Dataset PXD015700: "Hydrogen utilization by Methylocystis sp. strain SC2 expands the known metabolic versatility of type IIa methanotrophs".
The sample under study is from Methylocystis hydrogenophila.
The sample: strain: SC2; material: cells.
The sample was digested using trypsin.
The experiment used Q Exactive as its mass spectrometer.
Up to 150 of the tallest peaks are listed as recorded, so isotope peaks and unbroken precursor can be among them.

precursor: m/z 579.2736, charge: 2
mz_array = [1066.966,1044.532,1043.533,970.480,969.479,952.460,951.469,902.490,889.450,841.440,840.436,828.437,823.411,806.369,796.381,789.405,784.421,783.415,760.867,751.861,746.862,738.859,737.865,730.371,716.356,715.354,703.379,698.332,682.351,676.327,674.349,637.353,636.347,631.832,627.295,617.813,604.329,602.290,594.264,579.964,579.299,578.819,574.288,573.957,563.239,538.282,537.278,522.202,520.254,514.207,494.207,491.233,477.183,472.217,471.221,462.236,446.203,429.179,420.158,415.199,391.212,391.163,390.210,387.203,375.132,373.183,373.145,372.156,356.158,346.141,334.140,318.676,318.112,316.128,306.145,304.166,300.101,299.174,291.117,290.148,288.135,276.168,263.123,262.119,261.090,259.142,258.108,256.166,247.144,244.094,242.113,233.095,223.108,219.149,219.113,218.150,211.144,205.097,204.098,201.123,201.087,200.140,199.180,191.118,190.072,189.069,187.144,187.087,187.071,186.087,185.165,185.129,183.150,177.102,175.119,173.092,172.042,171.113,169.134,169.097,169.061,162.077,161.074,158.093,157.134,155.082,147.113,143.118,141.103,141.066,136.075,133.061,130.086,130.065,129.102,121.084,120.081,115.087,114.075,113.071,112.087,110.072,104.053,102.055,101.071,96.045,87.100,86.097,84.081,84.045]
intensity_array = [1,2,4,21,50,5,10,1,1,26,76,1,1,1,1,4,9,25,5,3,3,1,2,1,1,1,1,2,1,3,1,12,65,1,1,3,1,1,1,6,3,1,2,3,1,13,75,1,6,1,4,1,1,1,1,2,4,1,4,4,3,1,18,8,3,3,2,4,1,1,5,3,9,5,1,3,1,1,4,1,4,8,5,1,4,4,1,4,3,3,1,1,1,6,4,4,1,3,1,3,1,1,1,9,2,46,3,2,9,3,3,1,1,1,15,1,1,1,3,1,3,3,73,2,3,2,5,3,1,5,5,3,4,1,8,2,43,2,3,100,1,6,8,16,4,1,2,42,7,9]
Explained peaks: y1 +R at 175.119 | y2 +T at 276.168 | y3 +N at 390.210 | y4 +F at 537.278 | y5 +V at 636.347 | y5 2+ at 318.676 | y6 +F at 783.415 | y7 +G at 840.436 | y8 +E at 969.479 | b2 +GM at 189.069 | b3 +E at 318.112 | b4 +G at 375.132 | b5 +F at 522.202 | y1-NH3 at 158.093 | y2-NH3 at 259.142 | y3-NH3 at 373.183 | y4-NH3 at 520.254 | y7-NH3 at 823.411 | y8-H2O at 951.469 | y8-NH3 at 952.460 | b3-H2O at 300.101 | a2 at 161.074 | a5 at 494.207 | internal-EG-H2O at 169.061 | internal-GF-CO at 177.102 | internal-EG at 187.071 | internal-GF at 205.097 | internal-FV-CO at 219.149 | internal-ME-CO at 233.095 | internal-FV at 247.144 | internal-ME at 261.090 | internal-FN at 262.119 | internal-GFV at 304.166 | internal-EGF-H2O at 316.128 | internal-EGF at 334.140 | internal-VFNT at 462.236 | imm E-H2O at 84.045 | imm E at 102.055 | imm M at 104.053 | imm R-NH3 at 112.087 | imm F at 120.081 | imm F iso1 at 121.084 | a2 iso1 at 162.077 | b2 iso1 at 190.072 | y3 iso1 at 391.212 | y4 iso1 at 538.282 | y5 iso1 at 637.353 | y6 iso1 at 784.421 | y7 iso1 at 841.440 | y8 iso1 at 970.480
Rank 1: GMEGFVFNTR
Est. probability: 0.99
Alternative assignments: none
Modifications: none
Molecular formula: C51H76N14O15S
Calculated monoisotopic mass: 1156.5335 Da
Matched intensity: 65%
Backbone bonds with an ion: 8 of 9
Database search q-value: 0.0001
Residues whose order the peaks leave open: G1-M2